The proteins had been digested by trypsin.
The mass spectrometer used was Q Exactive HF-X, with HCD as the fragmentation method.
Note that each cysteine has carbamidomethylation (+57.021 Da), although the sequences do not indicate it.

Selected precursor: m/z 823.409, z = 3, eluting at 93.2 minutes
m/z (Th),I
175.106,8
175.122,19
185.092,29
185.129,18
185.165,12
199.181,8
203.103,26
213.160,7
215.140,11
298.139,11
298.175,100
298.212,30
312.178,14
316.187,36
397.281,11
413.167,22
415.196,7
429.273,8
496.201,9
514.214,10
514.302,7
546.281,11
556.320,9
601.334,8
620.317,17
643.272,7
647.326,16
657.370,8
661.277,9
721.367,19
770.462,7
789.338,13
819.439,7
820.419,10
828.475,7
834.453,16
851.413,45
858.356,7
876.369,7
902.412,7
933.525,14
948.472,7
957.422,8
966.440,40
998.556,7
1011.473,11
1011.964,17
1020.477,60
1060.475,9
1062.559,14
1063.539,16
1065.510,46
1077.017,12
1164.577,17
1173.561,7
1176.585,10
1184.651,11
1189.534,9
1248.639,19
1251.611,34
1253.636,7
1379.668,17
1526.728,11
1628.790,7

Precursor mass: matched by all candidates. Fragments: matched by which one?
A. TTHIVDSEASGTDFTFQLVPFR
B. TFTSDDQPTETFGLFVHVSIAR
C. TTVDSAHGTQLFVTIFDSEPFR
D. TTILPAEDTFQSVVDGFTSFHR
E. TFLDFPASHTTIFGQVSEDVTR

D, sequence TTILPAEDTFQSVVDGFTSFHR. Matched b and y ions per candidate: 2 for A, 2 for B, 2 for C, 16 for D and 2 for E.

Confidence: 0.99
Ions assigned: a2 175.106, y1 175.122, b2-H2O 185.092, b2 203.103, int. TI 215.140, int. PAE 298.139, b3-H2O 298.175, y2 312.178, b3 316.187, int. PAED 413.167, b4 429.273, int. PAEDT 514.214, y4 546.281, y5 647.326, y7 851.413, y8 966.440, y18-H2O^2 1011.473, y18-NH3^2 1011.964, y18^2 1020.477, y9 1065.510, y19^2 1077.017, y10 1164.577, y11 1251.611, y12 1379.668, y13 1526.728
Probable second peptide in the scan: AIIVWEVLTGQM[Oxidation]LR, charge 2, m/z 822.96; its peaks: b2 185.129, b3 298.212, b4 397.281, y5 620.317, y6 721.367, y7 834.453, y9 1062.559, y10 1248.639